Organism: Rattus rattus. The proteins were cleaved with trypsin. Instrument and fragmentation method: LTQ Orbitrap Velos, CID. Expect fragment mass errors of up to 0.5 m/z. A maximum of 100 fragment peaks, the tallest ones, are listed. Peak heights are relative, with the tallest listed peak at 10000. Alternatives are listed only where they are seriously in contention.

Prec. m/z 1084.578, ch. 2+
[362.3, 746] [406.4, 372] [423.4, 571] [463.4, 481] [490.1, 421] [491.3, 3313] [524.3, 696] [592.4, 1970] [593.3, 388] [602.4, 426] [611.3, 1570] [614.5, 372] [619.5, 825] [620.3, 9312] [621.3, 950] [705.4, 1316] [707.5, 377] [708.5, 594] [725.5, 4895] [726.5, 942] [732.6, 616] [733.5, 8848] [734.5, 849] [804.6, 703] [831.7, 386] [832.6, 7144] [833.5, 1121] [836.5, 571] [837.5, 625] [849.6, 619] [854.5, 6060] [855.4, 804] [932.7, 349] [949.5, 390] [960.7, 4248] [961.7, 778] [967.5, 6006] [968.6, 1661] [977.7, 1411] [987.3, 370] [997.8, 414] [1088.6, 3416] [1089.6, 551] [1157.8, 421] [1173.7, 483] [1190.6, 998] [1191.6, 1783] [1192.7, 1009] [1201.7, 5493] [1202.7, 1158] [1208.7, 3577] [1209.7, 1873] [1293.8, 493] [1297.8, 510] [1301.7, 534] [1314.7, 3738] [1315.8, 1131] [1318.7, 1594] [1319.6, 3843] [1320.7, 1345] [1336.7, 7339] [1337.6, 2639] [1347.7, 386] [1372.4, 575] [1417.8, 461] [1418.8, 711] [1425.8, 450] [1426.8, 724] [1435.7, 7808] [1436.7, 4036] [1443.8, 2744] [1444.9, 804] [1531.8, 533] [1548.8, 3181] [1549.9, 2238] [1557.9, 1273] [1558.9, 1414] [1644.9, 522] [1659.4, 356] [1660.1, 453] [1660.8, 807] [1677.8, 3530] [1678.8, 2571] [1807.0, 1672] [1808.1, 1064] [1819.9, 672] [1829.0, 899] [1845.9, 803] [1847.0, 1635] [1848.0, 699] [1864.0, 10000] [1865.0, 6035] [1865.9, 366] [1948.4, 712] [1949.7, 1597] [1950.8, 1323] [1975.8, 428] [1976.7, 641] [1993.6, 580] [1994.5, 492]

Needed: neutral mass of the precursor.
The expression (m/z − 1.00728) × 2 evaluates to 2167.141 Da.

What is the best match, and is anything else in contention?
- [iTRAQ8plex]-GEEIVQQLIENSTTFR | 0.99

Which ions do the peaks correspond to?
{"423.4": "y3+", "524.3": "y4+", "611.3": "y5+", "725.5": "y6+", "854.5": "y7+", "967.5": "y8+", "1208.7": "y10+", "1336.7": "y11+", "1435.7": "y12+", "1548.8": "y13+", "1677.8": "y14+", "1807.0": "y15+", "362.3": "b1+", "491.3": "b2+", "620.3": "b3+", "733.5": "b4+", "832.6": "b5+", "960.7": "b6+", "1088.6": "b7+", "1201.7": "b8+", "1314.7": "b9+", "1443.8": "b10+", "1557.9": "b11+", "1644.9": "b12+", "1847.0": "b14+", "406.4": "y3-NH3+", "707.5": "y6-H2O+", "708.5": "y6-NH3+", "836.5": "y7-H2O+", "837.5": "y7-NH3+", "949.5": "y8-H2O+", "1190.6": "y10-H2O+", "1191.6": "y10-NH3+", "1318.7": "y11-H2O+", "1319.6": "y11-NH3+", "1417.8": "y12-H2O+", "1418.8": "y12-NH3+", "1531.8": "y13-NH3+", "1660.8": "y14-NH3+", "602.4": "b3-H2O+", "1297.8": "b9-NH3+", "1425.8": "b10-H2O+", "1426.8": "b10-NH3+", "1829.0": "b14-H2O+", "463.4": "a2+", "592.4": "a3+", "705.4": "a4+", "804.6": "a5+", "932.7": "a6+", "1173.7": "a8+", "621.3": "b3+ isotope", "726.5": "y6+ isotope", "734.5": "b4+ isotope", "833.5": "b5+ isotope", "855.4": "y7+ isotope", "961.7": "b6+ isotope", "968.6": "y8+ isotope", "1089.6": "b7+ isotope", "1192.7": "y10-NH3+ isotope", "1202.7": "b8+ isotope", "1209.7": "y10+ isotope", "1315.8": "b9+ isotope", "1320.7": "y11-NH3+ isotope", "1337.6": "y11+ isotope", "1436.7": "y12+ isotope", "1444.9": "b10+ isotope", "1549.9": "y13+ isotope", "1558.9": "b11+ isotope", "1678.8": "y14+ isotope", "1808.1": "y15+ isotope", "1848.0": "b14+ isotope"}

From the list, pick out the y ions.
y3, y4, y5, y6, y7, y8, y10, y11, y12, y13, y14 and y15.

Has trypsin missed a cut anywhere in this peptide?
Missed sites: 0.